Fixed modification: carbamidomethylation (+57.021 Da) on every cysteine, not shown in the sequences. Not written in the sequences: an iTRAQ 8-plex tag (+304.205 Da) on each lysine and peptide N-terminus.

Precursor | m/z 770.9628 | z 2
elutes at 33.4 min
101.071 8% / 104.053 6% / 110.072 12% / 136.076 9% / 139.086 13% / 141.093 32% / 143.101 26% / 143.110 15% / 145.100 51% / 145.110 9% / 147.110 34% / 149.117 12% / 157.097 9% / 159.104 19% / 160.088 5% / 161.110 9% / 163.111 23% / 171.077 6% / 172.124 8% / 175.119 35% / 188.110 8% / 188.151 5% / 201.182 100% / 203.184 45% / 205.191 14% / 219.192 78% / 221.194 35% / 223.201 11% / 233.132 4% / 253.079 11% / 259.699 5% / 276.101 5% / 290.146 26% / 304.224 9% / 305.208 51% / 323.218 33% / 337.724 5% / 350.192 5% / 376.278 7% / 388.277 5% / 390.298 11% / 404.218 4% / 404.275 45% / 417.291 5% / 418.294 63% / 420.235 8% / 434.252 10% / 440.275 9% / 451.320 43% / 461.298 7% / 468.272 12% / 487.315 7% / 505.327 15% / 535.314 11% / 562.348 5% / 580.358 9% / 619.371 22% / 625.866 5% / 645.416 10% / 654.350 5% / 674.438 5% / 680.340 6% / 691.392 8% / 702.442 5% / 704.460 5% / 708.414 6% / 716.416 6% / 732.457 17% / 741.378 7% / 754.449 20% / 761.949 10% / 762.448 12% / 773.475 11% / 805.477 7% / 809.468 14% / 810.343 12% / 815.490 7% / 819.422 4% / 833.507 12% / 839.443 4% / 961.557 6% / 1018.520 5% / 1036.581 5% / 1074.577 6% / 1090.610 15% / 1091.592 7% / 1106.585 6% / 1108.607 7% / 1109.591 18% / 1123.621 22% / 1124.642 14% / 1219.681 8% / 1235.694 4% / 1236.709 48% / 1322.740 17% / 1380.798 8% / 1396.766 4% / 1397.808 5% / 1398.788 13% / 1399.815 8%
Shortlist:
  LSNLTQEK, probability 99%
PTMs: only the fixed ones; Elemental formula: C53[13C]14H117N17[15N]2O21; Calculated mass: 1539.9082 Da; Precursor mass error: +1.9 ppm; Organism: Penaeus vannamei; Measured neutral mass: 1539.911 Da
Peak labels: 451.320 is y1, 580.358 is y2, 708.414 is y3, 809.468 is y4, 1036.581 is y6, 1123.621 is y7, 418.294 is b1, 505.327 is b2, 619.371 is b3, 732.457 is b4, 833.507 is b5, 961.557 is b6, 1090.610 is b7, 562.348 is y2-H2O, 691.392 is y3-NH3, 1106.585 is y7-NH3, 487.315 is b2-H2O, 815.490 is b5-H2O, 390.298 is a1, 704.460 is a4, 761.949 is precursor-H2O 2+, 762.448 is precursor-NH3 2+, 101.071 is Imm-Q

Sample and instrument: Taxonomy: Penaeus vannamei. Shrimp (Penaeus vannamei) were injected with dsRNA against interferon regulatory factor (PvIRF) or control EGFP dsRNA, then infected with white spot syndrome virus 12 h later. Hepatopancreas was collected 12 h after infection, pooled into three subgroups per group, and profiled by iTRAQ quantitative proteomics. Sample details: material: hepatopancreas; treatment: white spot syndrome virus infection; time: 12 h post infection. Digestion protease: trypsin. The spectra were recorded on Q Exactive HF.